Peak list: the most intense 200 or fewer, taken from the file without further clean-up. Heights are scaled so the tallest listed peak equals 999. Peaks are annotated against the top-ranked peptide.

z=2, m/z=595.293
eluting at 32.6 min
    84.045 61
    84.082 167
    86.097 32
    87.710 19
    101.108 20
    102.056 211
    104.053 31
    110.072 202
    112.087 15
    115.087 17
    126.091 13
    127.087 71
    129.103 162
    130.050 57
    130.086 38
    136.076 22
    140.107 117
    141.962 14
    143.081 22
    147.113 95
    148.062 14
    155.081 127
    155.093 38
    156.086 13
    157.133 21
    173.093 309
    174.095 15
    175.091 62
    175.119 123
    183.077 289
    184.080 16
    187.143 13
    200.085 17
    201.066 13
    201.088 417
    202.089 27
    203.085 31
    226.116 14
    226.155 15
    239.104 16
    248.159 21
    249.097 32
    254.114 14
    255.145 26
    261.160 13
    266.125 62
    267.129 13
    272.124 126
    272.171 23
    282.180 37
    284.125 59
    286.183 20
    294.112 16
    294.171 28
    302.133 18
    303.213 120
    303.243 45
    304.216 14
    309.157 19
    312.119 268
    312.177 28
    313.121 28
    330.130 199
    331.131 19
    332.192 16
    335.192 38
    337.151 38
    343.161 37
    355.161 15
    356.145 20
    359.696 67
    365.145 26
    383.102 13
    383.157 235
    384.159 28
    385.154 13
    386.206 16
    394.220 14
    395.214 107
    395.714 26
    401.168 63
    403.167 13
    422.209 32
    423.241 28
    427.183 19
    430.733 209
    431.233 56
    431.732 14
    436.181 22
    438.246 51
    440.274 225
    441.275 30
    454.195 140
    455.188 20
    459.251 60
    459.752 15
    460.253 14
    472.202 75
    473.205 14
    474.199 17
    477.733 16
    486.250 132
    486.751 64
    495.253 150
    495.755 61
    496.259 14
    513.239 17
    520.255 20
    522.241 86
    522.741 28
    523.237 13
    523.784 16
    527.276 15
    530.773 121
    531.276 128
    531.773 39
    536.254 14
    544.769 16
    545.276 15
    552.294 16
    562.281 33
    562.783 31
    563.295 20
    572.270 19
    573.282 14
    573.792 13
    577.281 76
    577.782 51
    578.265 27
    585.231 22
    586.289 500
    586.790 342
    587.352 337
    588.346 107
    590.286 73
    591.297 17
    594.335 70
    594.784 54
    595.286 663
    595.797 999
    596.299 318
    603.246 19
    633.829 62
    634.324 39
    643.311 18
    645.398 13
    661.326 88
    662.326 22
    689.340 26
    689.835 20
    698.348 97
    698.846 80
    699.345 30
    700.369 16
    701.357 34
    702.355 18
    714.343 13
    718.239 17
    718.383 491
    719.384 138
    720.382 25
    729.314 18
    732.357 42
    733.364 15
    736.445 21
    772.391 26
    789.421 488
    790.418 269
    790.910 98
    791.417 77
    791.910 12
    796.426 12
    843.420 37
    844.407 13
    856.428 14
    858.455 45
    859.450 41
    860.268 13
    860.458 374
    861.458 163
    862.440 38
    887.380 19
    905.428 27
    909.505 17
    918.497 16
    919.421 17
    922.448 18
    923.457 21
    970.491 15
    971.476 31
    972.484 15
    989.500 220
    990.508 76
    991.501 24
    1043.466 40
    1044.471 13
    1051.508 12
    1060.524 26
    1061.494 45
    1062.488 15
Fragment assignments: y1 +K at 147.113; y2 +R at 303.213; y3 +H at 440.274; y5 +MF at 718.383; y5^2 at 359.696; y6 +A at 789.421; y6^2 at 395.214; y7 +A at 860.458; y7^2 at 430.733; y8 +E at 989.500; y8^2 at 495.253; y9^2 +A at 530.773; b2 +EA at 201.088; b3 +E at 330.130; b4 +A at 401.168; b5 +A at 472.202; b6 +M at 603.246; b8 +FH at 887.380; b9 +R at 1043.466; b9^2 at 522.241; y1-H2O at 129.103; y1-NH3 at 130.086; y5-NH3 at 701.357; y6-NH3 at 772.391; y8-H2O^2 at 486.250; b2-H2O at 183.077; b3-H2O at 312.119; b4-H2O at 383.157; b5-H2O at 454.195; b6-H2O at 585.231; b9-H2O^2 at 513.239; a1 at 102.056; a2 at 173.093; a3 at 302.133; p-H2O^2 at 586.289; internal AA-CO at 115.087; internal AA at 143.081; internal AM-CO at 175.091; internal AM at 203.085; internal AEA-H2O at 254.114; internal AEA at 272.124; internal AEAA at 343.161; internal EAAM at 403.167; imm E-H2O at 84.045; imm K-NH3 at 84.082; imm K at 101.108; imm M at 104.053; imm H at 110.072; imm R-NH3 at 112.087; a2 iso1 at 174.095; b2-H2O iso1 at 184.080; b2 iso1 at 202.089; y2 iso1 at 304.216; b3-H2O iso1 at 313.121; b3 iso1 at 331.131; b4-H2O iso1 at 384.159; y6^2 iso1 at 395.714; y7^2 iso1 at 431.233; y7^2 iso2 at 431.732; y3 iso1 at 441.275; b5 iso1 at 473.205; y8-H2O^2 iso1 at 486.751; y8^2 iso1 at 495.755; y8^2 iso2 at 496.259; b9^2 iso1 at 522.741; y9^2 iso1 at 531.276; y9^2 iso2 at 531.773; p-H2O^2 iso1 at 586.790; y5-NH3 iso1 at 702.355; y5 iso1 at 719.384; y5 iso2 at 720.382; y6 iso1 at 790.418; y6 iso2 at 791.417; y7 iso1 at 861.458; y8 iso1 at 990.508; b9 iso1 at 1044.471
Ranking:
- EAEAAMFHRK [confident]
Mods: none | Explained intensity: 59% | Cleavages seen: 9 of 9 | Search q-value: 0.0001 | From protein: Isoform M1 of Pyruvate kinase PKM (PKM, P14618-2) | Location: 384-393 | Order taken from the database: none

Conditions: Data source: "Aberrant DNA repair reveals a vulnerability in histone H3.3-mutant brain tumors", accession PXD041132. The analysed material came from Homo sapiens. Experimental condition: strain: U2OS; material: cells (histone gel bands from total extract). Enzyme used for proteolysis: trypsin. Instrument used: Q Exactive HF. Fragmentation used: HCD.